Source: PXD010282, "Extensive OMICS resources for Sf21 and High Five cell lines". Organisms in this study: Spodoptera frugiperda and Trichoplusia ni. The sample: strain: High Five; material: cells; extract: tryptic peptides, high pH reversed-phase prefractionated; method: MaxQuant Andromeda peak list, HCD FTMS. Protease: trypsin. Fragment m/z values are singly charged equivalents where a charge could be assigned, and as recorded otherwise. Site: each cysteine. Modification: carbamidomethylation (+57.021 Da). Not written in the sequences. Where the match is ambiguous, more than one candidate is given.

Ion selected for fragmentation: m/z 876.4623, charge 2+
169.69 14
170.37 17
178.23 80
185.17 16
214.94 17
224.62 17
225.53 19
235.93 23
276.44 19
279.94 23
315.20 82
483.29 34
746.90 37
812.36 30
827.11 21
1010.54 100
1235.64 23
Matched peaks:
y3 +PAK: 315.20
y5 +PA: 483.29
y10: 1010.54
y15²⁺: 746.90
Possible identities:
- ASTPAGKEPEVTTPAPAK (60%)